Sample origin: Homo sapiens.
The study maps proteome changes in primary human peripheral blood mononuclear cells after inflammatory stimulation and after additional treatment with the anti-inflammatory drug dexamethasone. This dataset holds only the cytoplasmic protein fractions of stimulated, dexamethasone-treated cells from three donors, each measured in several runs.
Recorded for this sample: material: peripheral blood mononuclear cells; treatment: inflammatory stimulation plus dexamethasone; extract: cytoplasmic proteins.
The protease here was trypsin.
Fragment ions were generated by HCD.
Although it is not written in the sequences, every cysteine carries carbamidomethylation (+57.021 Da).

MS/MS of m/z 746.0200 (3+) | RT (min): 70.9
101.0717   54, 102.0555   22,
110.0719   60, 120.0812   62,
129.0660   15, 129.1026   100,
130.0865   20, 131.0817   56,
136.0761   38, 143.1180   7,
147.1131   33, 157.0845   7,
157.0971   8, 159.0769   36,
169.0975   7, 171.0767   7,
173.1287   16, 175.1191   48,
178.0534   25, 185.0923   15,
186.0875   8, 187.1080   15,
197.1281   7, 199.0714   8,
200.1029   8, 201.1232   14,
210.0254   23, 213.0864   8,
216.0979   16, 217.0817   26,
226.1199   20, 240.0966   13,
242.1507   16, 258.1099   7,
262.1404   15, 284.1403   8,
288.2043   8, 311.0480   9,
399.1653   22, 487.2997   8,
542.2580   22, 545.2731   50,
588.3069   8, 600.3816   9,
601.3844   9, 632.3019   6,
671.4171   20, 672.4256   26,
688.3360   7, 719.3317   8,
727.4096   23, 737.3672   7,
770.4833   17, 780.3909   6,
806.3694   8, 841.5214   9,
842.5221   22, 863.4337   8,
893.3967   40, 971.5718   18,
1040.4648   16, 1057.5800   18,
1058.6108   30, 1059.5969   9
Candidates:
* SAQETVKHSDLFSSSSPWDK: 99%
Elemental formula: C97H146N26O35
Share of listed intensity explained: 51%
Backbone bonds with an ion: 10 of 19
Neutral mass: 2235.038 Da
Peak annotations: 101.0717 = Q immonium, 102.0555 = E immonium, 110.0719 = H immonium, 120.0812 = F immonium, 129.1026 = y1-H2O, 130.0865 = y1-NH3, 131.0817 = a2, 147.1131 = y1, 159.0769 = b2, 216.0979 = y3-NH3++, 262.1404 = y2, 399.1653 = int(PWD), 542.2580 = b10++, 545.2731 = y4, 632.3019 = y5, 719.3317 = y6, 806.3694 = y7, 863.4337 = b8-H2O, 893.3967 = y8, 1040.4648 = y9